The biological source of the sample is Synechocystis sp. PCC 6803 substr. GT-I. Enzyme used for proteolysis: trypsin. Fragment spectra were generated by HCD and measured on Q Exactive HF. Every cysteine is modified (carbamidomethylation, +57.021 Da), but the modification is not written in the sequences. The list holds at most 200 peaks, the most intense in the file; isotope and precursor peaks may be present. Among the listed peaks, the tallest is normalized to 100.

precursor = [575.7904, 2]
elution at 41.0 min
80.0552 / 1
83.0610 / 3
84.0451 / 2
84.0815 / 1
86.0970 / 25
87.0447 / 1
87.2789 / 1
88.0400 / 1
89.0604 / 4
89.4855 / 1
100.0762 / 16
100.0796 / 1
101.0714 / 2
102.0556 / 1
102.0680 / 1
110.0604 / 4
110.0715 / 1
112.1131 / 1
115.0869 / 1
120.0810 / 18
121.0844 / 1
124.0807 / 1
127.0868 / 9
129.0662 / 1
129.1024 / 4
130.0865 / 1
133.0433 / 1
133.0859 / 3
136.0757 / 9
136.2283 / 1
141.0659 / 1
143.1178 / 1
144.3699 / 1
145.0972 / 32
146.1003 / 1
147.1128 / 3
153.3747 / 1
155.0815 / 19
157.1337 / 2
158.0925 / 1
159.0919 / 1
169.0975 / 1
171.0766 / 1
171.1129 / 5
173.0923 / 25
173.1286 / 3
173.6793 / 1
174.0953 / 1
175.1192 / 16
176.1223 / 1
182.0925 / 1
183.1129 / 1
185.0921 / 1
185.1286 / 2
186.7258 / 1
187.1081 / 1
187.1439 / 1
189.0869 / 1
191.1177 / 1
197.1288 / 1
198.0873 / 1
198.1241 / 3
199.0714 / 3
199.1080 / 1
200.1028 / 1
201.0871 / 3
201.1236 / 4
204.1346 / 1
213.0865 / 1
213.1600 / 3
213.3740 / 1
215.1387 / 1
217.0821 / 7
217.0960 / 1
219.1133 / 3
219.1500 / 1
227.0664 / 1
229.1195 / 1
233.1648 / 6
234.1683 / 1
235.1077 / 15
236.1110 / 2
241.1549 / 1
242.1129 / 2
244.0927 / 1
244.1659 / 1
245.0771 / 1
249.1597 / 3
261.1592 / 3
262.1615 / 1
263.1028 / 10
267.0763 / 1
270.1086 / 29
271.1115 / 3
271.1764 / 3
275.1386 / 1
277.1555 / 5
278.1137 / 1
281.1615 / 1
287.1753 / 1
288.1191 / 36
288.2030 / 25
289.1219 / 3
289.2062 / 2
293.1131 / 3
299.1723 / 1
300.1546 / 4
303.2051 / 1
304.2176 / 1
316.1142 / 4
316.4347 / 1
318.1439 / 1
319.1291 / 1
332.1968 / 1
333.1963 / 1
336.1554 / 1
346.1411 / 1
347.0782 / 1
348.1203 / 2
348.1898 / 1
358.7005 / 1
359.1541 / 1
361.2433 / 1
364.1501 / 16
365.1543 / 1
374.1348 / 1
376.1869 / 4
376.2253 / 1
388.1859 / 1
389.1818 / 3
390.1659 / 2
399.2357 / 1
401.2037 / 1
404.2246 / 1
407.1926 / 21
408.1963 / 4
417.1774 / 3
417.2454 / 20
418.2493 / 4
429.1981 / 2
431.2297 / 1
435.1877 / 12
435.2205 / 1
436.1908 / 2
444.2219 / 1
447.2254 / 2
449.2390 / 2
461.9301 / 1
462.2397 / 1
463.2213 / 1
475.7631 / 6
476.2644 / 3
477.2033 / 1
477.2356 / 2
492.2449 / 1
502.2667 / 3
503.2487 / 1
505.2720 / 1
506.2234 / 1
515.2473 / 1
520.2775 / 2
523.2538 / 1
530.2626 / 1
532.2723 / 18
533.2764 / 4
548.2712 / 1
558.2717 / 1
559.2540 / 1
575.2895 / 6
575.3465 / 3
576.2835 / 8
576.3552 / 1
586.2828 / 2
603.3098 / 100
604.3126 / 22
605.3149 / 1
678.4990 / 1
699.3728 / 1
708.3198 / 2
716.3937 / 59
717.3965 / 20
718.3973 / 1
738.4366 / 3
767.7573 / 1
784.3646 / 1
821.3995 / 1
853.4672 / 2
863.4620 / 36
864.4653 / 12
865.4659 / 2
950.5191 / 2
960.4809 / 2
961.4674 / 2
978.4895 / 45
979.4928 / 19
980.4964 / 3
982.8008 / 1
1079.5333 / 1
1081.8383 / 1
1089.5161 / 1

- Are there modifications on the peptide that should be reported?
  The answer is no.

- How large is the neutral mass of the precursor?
  The value is 1149.566 Da, the product of (m/z − 1.00728) and 2.

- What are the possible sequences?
  ATDFIADEIR - firm

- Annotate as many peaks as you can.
  84.0451 imm E-H2O; 86.0970 imm L/I; 88.0400 imm D; 102.0556 imm E; 120.0810 imm F; 121.0844 imm F 13C; 145.0972 a2; 146.1003 a2 13C; 155.0815 b2-H2O; 157.1337 int(IA-CO); 158.0925 y1-NH3; 173.0923 b2; 174.0953 b2 13C; 175.1192 y1; 176.1223 y1 13C; 185.1286 int(IA); 189.0869 int(TD-CO); 199.0714 int(TD-H2O); 217.0821 int(TD); 227.0664 int(DE-H2O); 233.1648 int(FI-CO); 234.1683 int(FI-CO) 13C; 235.1077 int(DF-CO); 236.1110 int(DF-CO) 13C; 245.0771 int(DE); 261.1592 int(FI); 262.1615 int(FI) 13C; 263.1028 int(DF); 270.1086 b3-H2O; 271.1115 b3-H2O 13C; 271.1764 y2-NH3; 288.1191 b3; 288.2030 y2; 289.1219 b3 13C; 289.2062 y2 13C; 300.1546 int(IAD); 316.1142 int(ADE); 332.1968 int(FIA); 346.1411 int(TDF-H2O); 358.7005 y6^2+; 364.1501 int(TDF); 365.1543 int(TDF) 13C; 376.1869 int(DFI); 399.2357 y3-H2O; 407.1926 a4; 408.1963 a4 13C; 417.1774 b4-H2O; 417.2454 y3; 418.2493 y3 13C; 429.1981 int(IADE); 435.1877 b4; 436.1908 b4 13C; 447.2254 int(DFIA); 477.2356 int(TDFI); 515.2473 y4-NH3; 520.2775 a5; 530.2626 b5-H2O; 532.2723 y4; 533.2764 y4 13C; 548.2712 b5; 586.2828 y5-NH3; 603.3098 y5; 604.3126 y5 13C; 605.3149 y5 13C2; 699.3728 y6-NH3; 716.3937 y6; 717.3965 y6 13C; 718.3973 y6 13C2; 863.4620 y7; 864.4653 y7 13C; 865.4659 y7 13C2; 960.4809 y8-H2O; 961.4674 y8-NH3; 978.4895 y8; 979.4928 y8 13C; 980.4964 y8 13C2; 1079.5333 y9
Looks chimeric with: ISPDYTITLK, 2+, precursor 575.82. Ions: 147.1128 y1; 201.1236 b2; 361.2433 y3; 738.4366 y6; 853.4672 y7; 950.5191 y8